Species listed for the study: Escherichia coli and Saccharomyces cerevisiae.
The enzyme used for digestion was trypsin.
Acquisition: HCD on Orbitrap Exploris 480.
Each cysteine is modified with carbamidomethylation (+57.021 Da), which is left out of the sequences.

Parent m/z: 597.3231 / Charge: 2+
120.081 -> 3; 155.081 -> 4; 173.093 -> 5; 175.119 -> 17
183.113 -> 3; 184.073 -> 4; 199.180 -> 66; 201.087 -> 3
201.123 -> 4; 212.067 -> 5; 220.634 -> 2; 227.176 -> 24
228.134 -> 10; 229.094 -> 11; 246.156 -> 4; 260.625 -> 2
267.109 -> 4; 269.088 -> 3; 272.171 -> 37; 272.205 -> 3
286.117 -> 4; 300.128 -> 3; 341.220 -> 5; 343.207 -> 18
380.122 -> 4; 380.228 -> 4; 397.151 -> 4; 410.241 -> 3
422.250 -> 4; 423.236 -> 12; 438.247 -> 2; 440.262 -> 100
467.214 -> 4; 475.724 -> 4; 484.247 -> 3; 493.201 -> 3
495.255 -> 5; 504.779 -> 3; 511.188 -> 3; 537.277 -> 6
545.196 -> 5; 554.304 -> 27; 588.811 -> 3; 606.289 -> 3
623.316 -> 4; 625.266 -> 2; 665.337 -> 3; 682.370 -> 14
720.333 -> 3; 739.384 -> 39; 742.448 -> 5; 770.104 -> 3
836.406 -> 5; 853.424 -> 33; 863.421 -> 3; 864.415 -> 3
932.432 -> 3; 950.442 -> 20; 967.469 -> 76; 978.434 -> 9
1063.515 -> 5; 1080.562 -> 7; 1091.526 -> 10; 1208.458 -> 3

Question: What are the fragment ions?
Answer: y1+ = 175.119 | a2+ = 199.180 | b2+ = 227.176 | int LN = 228.134 | int NN = 229.094 | y2+ = 246.156 | int NNG = 286.117 | int NGQ = 300.128 | b3+ = 341.220 | y3+ = 343.207 | y4-H2O+ = 422.250 | y4-NH3+ = 423.236 | y4+ = 440.262 | y9-NH3++ = 475.724 | b5-NH3+ = 495.255 | y5-NH3+ = 537.277 | y5+ = 554.304 | prec-NH3++ = 588.811 | b6-NH3+ = 623.316 | y6-NH3+ = 665.337 | y6+ = 682.370 | y7+ = 739.384 | y8-NH3+ = 836.406 | y8+ = 853.424 | y9-NH3+ = 950.442 | y9+ = 967.469 | y10+ = 1080.562

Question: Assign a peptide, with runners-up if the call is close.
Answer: LLNNGQNPPAR [very strong]

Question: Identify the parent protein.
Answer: Succinate dehydrogenase iron-sulfur subunit (sdhB, P07014, Escherichia coli), residues 121 to 131.

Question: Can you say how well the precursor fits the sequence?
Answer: The theoretical m/z is 597.3229, which gives an error of +0.3 ppm.